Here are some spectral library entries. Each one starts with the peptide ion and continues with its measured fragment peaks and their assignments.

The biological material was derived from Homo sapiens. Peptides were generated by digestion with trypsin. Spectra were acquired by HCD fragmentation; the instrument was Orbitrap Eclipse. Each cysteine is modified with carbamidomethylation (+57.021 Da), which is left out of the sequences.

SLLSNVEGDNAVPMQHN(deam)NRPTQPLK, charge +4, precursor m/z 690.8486
| 110.071 | 68 | = imm H
| 120.080 | 54 |
| 129.102 | 78 | = y(1)-H2O
| 130.086 | 45 | = y(1)-NH3
| 136.075 | 41 |
| 147.112 | 77 | = y(1)
| 153.102 | 63 |
| 173.128 | 674 | = a(2)
| 175.118 | 37 |
| 181.589 | 195 |
| 183.150 | 56 |
| 186.124 | 67 |
| 199.181 | 106 | = internal LL-CO
| 201.105 | 62 |
| 201.123 | 326 | = b(2)
| 202.082 | 137 | = internal SN
| 227.175 | 127 | = internal LL
| 229.120 | 31 | = internal VE
| 230.077 | 30 | = internal DN
| 261.155 | 32 |
| 269.185 | 34 |
| 301.151 | 42 | = internal SNV
| 312.193 | 43 |
| 314.207 | 107 | = b(3)
| 340.261 | 37 |
| 357.163 | 48 |
| 357.250 | 118 | = y(3)
| 376.181 | 42 |
| 459.229 | 167 |
| 459.482 | 208 |
| 466.231 | 36 |
| 469.167 | 41 |
| 477.281 | 29 | = y(8)²⁺
| 480.244 | 42 |
| 497.272 | 34 | = b(5)-H2O
| 501.777 | 47 |
| 521.270 | 154 | = y(13)³⁺
| 550.767 | 80 |
| 555.806 | 149 |
| 597.324 | 103 | = b(6)-NH3
| 600.301 | 57 |
| 603.276 | 46 |
| 603.821 | 33 |
| 610.249 | 42 |
| 611.971 | 133 |
| 614.354 | 33 | = b(6)
| 640.301 | 32 |
| 640.822 | 203 | = y(23)⁴⁺
| 641.073 | 146 | = y(23)⁴⁺+i
| 647.755 | 31 |
| 652.693 | 71 |
| 667.349 | 53 | = y(11)²⁺
| 673.328 | 68 | = y(18)³⁺
| 681.824 | 56 |
| 682.331 | 81 |
| 682.849 | 36 |
| 686.339 | 47 | = p-H2O⁴⁺
| 686.599 | 76 | = p-NH3⁴⁺
| 686.845 | 64 | = p-NH3⁴⁺+i
| 687.114 | 48 |
| 694.850 | 38 |
| 708.848 | 42 |
| 716.350 | 151 | = y(19)³⁺
| 732.877 | 38 | = y(12)²⁺
| 739.290 | 48 |
| 740.397 | 73 |
| 749.374 | 63 | = y(20)³⁺
| 772.896 | 42 | = y(13)-NH3²⁺
| 773.390 | 49 |
| 780.903 | 37 |
| 781.401 | 999 | = y(13)²⁺
| 782.058 | 56 |
| 787.384 | 78 | = y(21)³⁺
| 816.401 | 258 | = y(22)³⁺
| 830.939 | 70 | = y(14)²⁺
| 831.429 | 52 |
| 839.531 | 34 |
| 849.391 | 39 |
| 851.391 | 37 |
| 854.094 | 273 | = y(23)³⁺
| 866.946 | 32 |
| 870.339 | 62 |
| 915.442 | 45 | = b(9)
| 923.464 | 54 | = y(16)²⁺
| 953.554 | 67 | = y(8)
| 960.438 | 40 |
| 971.384 | 69 |
| 1009.494 | 103 | = y(18)²⁺
| 1042.423 | 72 |
| 1068.567 | 54 | = y(9)
| 1074.008 | 41 | = y(19)²⁺
| 1074.521 | 110 |
| 1083.495 | 51 | = b(11)-NH3
| 1100.522 | 108 | = b(11)
| 1155.501 | 81 |
| 1200.601 | 39 |
| 1205.600 | 72 |
| 1339.250 | 33 |
| 1561.809 | 55 | = y(13)
| 1562.792 | 47 |
Estimated probability: 0.90